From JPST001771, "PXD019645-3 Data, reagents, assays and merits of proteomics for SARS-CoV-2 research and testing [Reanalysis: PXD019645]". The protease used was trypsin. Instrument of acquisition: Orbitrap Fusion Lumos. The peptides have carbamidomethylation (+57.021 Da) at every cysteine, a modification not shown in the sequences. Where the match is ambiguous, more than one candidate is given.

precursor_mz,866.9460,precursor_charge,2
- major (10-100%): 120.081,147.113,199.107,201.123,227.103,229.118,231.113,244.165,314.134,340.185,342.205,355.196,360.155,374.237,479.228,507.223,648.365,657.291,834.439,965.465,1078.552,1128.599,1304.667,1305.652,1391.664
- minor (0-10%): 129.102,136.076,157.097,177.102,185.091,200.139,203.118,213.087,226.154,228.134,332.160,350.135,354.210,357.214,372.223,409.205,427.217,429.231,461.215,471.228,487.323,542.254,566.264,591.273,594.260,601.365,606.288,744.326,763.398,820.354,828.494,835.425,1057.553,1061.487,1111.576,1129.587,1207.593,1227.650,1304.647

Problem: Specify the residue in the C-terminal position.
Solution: It is lysine (K).

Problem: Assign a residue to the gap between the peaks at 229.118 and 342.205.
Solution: Delta = 113.087; match: leucine or isoleucine (L/I) (residue mass 113.084).

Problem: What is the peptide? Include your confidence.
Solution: DIISPELMADYLQPK - 99%

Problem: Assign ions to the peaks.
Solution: 201.123 a2; 229.118 b2; 244.165 y2; 965.465 y8; 227.103 PE internal; 1078.552 y9; 340.185 PEL internal; 1391.664 y12; 657.291 PELMAD internal; 342.205 b3; 355.196 y3-NH3; 314.134 SPE internal; 834.439 y7; 648.365 y5; 199.107 PE-CO internal; 147.113 y1; 1207.593 y10; 1304.647 y11; 429.231 b4; 372.223 y3; 354.210 y3-H2O; 471.228 PELM internal; 185.091 SP internal; 763.398 y6; 157.097 SP-CO internal; 129.102 y1-H2O; 350.135 ADY internal; 427.217 ISPE internal; 409.205 y7-NH3^2+; 136.076 immonium Y; 226.154 y2-H2O

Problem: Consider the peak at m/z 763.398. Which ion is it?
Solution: The annotation at m/z 763.398 is y6, which stands for the last 6 residues (DYLQPK), charge 1+.

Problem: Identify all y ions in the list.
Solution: y1, y2, y3, y5, y6, y7, y8, y9, y10, y11 and y12.